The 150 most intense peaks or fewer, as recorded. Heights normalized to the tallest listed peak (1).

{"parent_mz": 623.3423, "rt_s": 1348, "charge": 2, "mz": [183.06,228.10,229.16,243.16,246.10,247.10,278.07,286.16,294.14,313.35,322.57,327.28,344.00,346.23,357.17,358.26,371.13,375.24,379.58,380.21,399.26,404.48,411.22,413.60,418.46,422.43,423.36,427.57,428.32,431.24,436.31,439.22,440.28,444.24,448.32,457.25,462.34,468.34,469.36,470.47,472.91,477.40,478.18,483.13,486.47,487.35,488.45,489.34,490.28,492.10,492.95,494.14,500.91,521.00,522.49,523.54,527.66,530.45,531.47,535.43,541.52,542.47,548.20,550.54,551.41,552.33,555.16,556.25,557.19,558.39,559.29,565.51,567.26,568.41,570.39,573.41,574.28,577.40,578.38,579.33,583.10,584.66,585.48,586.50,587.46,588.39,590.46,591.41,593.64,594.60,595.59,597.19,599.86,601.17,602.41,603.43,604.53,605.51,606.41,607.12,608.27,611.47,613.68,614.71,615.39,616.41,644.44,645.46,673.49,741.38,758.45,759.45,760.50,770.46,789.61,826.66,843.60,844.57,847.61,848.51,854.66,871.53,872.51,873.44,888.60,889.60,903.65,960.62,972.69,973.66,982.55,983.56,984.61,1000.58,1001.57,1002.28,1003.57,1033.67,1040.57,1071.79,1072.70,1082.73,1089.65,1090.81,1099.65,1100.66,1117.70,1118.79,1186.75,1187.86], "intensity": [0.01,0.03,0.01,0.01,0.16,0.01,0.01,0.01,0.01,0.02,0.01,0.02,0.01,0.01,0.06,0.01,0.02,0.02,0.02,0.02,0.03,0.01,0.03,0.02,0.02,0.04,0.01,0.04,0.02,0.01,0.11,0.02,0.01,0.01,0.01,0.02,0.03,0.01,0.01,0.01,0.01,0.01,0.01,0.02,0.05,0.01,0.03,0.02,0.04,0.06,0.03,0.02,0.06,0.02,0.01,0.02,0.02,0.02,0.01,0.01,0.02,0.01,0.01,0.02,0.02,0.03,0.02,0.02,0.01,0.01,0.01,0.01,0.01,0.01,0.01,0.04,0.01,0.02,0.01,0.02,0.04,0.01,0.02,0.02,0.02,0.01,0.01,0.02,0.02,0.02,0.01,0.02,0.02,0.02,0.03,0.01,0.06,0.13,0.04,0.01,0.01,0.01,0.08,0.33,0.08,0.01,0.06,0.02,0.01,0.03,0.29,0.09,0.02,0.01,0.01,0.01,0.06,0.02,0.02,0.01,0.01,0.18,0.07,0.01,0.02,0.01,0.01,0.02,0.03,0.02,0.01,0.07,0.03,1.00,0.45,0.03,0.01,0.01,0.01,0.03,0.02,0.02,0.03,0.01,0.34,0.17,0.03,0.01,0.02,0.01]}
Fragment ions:
- y(2) +VK, 246.10
- y(3) +E, 375.24
- y(4) +L, 488.45
- y(5) +N, 602.41
- y(8) +SSA, 847.61
- y(10) +EI, 1089.65
- b(3) +REI, 399.26
- b(4) +S, 486.47
- b(5) +S, 573.41
- b(6) +A, 644.44
- b(7) +N, 758.45
- b(8) +L, 871.53
- b(8)(2+), 436.31
- b(9) +E, 1000.58
- b(10) +V, 1099.65
- y(5)-NH3, 585.48
- b(7)-NH3, 741.38
- b(9)-NH3, 983.56
- precursor-H2O(2+), 614.71
- b(4) 13C, 487.35
- b(5) 13C, 574.28
- y(5) 13C, 603.43
- b(6) 13C, 645.46
- b(7) 13C, 759.45
- y(8) 13C, 848.51
- b(8) 13C, 872.51
- b(9)-NH3 13C, 984.61
- b(9) 13C, 1001.57
- y(10) 13C, 1090.81
- b(10) 13C, 1100.66
Possible sequences:
1. REISSANLEVK: 99%
Calculated mass: 1244.6725 Da | Precursor error: -1.9 ppm | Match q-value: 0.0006

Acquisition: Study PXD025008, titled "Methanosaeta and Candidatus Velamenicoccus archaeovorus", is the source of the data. Sample conditions: run type: fraction series; organism: Methanosaeta and Candidatus Velamenicoccus archaeovorus (enrichment culture); material: cells; medium: methanogenic medium with limonene as carbon source; fraction: gel slice 10. Peptides were generated by digestion with trypsin. The measurements used LTQ Orbitrap Velos as the mass spectrometer and CID for fragmentation. The fragment scans are low resolution (about ±0.5 m/z).